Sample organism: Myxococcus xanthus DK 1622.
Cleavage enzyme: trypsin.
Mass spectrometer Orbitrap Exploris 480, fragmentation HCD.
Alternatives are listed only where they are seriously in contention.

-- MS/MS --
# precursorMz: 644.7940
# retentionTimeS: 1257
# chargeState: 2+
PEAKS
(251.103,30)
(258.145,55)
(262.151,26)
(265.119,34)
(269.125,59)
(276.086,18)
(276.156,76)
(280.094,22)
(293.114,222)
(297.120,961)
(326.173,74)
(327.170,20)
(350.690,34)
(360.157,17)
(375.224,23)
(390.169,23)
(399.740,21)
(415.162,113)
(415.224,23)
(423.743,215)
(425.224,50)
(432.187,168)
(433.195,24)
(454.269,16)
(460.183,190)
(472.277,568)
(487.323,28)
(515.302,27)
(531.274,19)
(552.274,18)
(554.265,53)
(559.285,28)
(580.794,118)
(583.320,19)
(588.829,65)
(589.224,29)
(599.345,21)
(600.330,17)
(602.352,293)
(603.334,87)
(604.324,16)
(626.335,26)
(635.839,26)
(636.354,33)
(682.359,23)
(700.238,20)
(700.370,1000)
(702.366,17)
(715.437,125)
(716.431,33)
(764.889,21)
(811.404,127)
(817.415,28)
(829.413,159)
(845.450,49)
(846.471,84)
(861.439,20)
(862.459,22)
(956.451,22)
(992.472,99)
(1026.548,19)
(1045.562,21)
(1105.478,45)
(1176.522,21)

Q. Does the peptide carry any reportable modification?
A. Yep: cyclisation to pyroglutamate on the N-terminus.

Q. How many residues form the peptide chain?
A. 11 residues.

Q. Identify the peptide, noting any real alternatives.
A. [Gln->pyro-Glu]-QGQYEPMPVEK, 90%

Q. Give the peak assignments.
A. 258.145: y(2)-H2O | 265.119: int. YE-CO | 269.125: a(3) | 276.156: y(2) | 280.094: b(3)-NH3 | 293.114: int. YE | 297.120: b(3) | 326.173: int. PVE | 350.690: y(6)^2 | 375.224: y(3) | 390.169: int. YEP | 425.224: int. PMPV | 432.187: a(4) | 454.269: y(4)-H2O | 460.183: b(4) | 472.277: y(4) | 554.265: int. PMPVE | 589.224: b(5) | 682.359: y(6)-H2O | 700.370: y(6) | 811.404: y(7)-H2O | 829.413: y(7) | 992.472: y(8)

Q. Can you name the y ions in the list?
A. y2, y3, y4, y6, y7 and y8.